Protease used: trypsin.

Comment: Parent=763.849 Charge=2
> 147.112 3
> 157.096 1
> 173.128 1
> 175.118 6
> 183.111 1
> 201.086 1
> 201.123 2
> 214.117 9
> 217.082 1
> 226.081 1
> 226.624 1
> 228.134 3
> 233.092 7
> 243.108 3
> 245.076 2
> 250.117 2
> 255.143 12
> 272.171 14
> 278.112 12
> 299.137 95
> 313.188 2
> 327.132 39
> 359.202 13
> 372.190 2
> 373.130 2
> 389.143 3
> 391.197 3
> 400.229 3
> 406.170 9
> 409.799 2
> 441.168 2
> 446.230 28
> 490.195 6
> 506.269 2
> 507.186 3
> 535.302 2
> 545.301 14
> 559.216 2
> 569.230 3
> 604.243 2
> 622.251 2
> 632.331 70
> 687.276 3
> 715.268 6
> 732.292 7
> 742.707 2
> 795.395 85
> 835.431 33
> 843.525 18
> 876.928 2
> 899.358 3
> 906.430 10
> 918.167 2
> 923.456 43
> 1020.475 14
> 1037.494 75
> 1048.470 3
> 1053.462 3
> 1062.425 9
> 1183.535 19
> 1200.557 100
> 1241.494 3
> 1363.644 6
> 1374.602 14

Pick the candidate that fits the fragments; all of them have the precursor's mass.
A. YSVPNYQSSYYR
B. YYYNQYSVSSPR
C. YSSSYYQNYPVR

B = YYYNQYSVSSPR.

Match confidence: 0.99
Fragment annotation:
175.118: y1
243.108: internal NQ
250.117: internal YN-28
255.143: y2-17
272.171: y2
278.112: internal YN
299.137: a2
327.132: b2
359.202: y3
406.170: internal YNQ
446.230: y4
490.195: b3
545.301: y5
569.230: internal YYNQ
604.243: b4
632.331: y6
715.268: b5-17
732.292: b5
795.395: y7
906.430: y8-17
923.456: y8
1020.475: y9-17
1037.494: y9
1183.535: y10-17
1200.557: y10